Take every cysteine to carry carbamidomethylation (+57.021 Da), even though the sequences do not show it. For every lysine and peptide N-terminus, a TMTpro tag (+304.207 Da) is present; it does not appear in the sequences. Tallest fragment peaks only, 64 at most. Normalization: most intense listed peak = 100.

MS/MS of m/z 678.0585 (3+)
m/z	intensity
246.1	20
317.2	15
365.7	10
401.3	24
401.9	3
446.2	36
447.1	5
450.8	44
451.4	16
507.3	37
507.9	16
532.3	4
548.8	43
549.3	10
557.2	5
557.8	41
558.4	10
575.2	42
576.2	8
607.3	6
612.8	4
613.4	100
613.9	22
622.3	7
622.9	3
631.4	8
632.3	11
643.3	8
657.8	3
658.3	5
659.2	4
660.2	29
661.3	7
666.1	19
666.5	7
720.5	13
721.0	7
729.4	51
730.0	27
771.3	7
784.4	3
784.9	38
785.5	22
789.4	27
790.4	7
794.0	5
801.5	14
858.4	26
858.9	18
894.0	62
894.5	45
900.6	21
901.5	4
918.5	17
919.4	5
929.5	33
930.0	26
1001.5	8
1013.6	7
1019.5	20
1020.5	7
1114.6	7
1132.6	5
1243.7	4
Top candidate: NLVVAVLTELTEEAAR
ID confidence: 99%
Mods: only the fixed ones; Precursor error: +0.0 ppm; Backbone bonds with an ion: 13 of 15; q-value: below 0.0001; Organism: Streptomyces formicae; Observed mass: 2031.154 Da; Residues whose order the peaks leave open: N1-L2, L10-T11
Peak annotations: y2 +AR at 246.1, y3 +A at 317.2, y4 +E at 446.2, y5 +E at 575.2, y7 +LT at 789.4, y8 +E at 918.5, y9 +T at 1019.5, y10 +L at 1132.6, b2 +NL at 532.3, b3 +V at 631.4, b4++ +V at 365.7, b5 +A at 801.5, b5++ at 401.3, b6 +V at 900.6, b7 +L at 1013.6, b7++ at 507.3, b8++ +T at 557.8, b9 +E at 1243.7, b9++ at 622.3, b11++ +LT at 729.4, b12++ +E at 794.0, b13++ +E at 858.4, b14++ +A at 894.0, b15++ +A at 929.5, y5-H2O at 557.2, y6-H2O at 658.3, y7-H2O at 771.3, y9-H2O at 1001.5, y11-H2O++ at 607.3, b5-NH3 at 784.4, b8-H2O++ at 548.8, b11-H2O++ at 720.5, b12-H2O++ at 784.9, b6++ or y8-H2O++ at 450.8, b3-H2O or b9-H2O++ at 613.4, y4 13C at 447.1, y5 13C at 576.2, y7 13C at 790.4, b6 13C at 901.5, y8 13C at 919.4, y9 13C at 1020.5

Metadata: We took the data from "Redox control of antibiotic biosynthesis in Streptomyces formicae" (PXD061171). The sample was obtained from Streptomyces formicae. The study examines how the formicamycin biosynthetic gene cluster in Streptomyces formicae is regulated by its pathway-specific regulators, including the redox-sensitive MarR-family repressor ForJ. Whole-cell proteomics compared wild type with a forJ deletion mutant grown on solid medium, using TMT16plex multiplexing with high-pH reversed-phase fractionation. Conditions of this sample: material: whole-cell biomass; medium: SFM agar; time: 5 days growth. For digestion, trypsin was used. MS2 spectra: CID, acquired on Orbitrap Eclipse. Expect fragment mass errors of up to 0.5 m/z.